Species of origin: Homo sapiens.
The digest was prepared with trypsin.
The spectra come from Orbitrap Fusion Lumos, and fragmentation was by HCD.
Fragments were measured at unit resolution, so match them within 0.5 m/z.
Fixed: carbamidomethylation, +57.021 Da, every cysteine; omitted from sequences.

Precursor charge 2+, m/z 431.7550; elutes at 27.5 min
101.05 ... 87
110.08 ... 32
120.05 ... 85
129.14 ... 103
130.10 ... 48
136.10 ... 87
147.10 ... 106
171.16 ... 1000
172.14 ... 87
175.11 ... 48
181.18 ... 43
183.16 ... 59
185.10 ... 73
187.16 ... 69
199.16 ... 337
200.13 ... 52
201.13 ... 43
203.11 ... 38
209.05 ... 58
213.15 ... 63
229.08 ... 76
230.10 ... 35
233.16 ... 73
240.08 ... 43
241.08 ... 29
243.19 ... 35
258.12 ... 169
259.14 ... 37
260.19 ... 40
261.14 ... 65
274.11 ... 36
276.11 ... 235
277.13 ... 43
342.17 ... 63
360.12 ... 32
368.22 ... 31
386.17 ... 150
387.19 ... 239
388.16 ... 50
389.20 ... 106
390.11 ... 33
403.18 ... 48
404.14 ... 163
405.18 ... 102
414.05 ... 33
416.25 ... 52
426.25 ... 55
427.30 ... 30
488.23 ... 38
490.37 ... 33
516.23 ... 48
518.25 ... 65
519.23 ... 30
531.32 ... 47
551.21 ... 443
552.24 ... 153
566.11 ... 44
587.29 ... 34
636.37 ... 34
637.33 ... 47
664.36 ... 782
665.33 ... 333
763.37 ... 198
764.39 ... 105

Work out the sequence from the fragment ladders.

The precursor ion at m/z 431.7550 carries charge 2+, so its neutral mass is 861.495 Da.

y ladder from the C-terminus, baseline water + proton = 19.018:
y1 147.10: +128.08 = K/Q
y2 276.11: +129.01 = E
y3 404.14: +128.03 = K/Q
y4 551.21: +147.07 = F
y5 664.36: +113.15 = L/I
y6 763.37: +99.01 = V
Difference between MH+ and the last y ion: 99.13 = V

b series, reading in from the N-terminus, initial value a proton (1.007):
b2 199.16: +198.15 = a gap that could be P + T, or V + V
b? 587.29: +388.13 = an open gap
Last b ion to whole peptide (MH+, less water): 257.20 = a gap that could be A + W, or C(+57.02) + P, or E + K/Q, or R + T

The peptide that matches is VVIFQEK, with a calculated mass of 861.496 Da. The masses do not tell L from I or K from Q, so that choice is not read from the ladders.

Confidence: very strong
Fragment annotation: {"imm F": 120.05, "y1-H2O": 129.14, "y1": 147.10, "a2": 171.16, "b2-H2O": 181.18, "b2": 199.16, "y2-H2O": 258.12, "y2": 276.11, "y3-H2O": 386.17, "y3-NH3": 387.19, "y3-NH3 iso1": 388.16, "y3": 404.14, "y4": 551.21, "y4 iso1": 552.24, "b5": 587.29, "y5": 664.36, "y5 iso1": 665.33, "y6": 763.37, "y6 iso1": 764.39}